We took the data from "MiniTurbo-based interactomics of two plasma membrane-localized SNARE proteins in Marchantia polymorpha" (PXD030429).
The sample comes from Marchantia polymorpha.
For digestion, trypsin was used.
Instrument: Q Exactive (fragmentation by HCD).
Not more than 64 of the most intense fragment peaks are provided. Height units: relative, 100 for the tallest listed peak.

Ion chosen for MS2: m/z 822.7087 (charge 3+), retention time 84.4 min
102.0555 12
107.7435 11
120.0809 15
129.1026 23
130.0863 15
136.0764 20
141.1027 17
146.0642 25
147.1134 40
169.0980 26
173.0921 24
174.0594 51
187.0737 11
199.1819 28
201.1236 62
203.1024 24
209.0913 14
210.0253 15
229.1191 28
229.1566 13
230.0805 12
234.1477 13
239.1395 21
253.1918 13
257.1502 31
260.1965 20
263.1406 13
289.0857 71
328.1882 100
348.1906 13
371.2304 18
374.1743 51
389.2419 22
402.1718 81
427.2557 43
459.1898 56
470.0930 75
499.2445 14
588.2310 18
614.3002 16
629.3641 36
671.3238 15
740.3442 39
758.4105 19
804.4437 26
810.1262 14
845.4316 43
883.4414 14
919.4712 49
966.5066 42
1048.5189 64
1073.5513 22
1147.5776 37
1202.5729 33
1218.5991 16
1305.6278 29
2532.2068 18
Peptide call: [Acetyl]-MDIGESSVDNASAVEDGGTTVEIK (very strong, 99%)
PTMs: acetylation on the N-terminus
Molecular formula: C100H164N26O44S
Calculated mass: 2465.1115 Da
Precursor error: -2.9 ppm
Share of listed intensity explained: 49%
Bond coverage: 14 of 23
Matched peaks:
Imm-E 102.0555
y1-H2O 129.1026
y1-NH3 130.0863
a1 146.0642
y1 147.1134
b1 174.0594
internal TV 201.1236
internal TT 203.1024
internal DI 229.1191
y2 260.1965
b2 289.0857
y3-H2O 371.2304
a3 374.1743
y3 389.2419
b3 402.1718
b4 459.1898
b5 588.2310
y8 804.4437
y9 919.4712
y10 1048.5189
y11 1147.5776
y12 1218.5991
y13 1305.6278